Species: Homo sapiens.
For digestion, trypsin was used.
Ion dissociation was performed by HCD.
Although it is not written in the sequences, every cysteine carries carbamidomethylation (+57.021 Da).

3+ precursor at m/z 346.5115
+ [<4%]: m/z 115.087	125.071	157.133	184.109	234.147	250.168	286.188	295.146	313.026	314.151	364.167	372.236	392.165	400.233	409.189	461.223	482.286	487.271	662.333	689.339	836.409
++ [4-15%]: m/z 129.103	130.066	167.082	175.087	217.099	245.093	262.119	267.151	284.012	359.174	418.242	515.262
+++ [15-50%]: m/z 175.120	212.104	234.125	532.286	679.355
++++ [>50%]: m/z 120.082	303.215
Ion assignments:
120.082: imm(F)
175.120: y1
184.109: a2
212.104: b2
234.125: internal NF-CO
262.119: internal NF
267.151: internal FF-CO
286.188: y2-NH3
295.146: internal FF
303.215: y2
359.174: b3
400.233: y3-H2O
409.189: internal NFF
418.242: y3
515.262: y4-NH3
532.286: y4
662.333: y5-NH3
679.355: y5
Peptide call: PNFFNDKR 99%
Mods: none
Elemental formula: C47H68N14O13
Calculated mass: 1036.5090 Da
Precursor mass error: +3.5 ppm
Bonds covered: 6 of 7
Protein: 5'-nucleotidase domain-containing protein 3 (NT5DC3, Q86UY8)
Residues: 332-339
Stretches of unproven order: P1-N2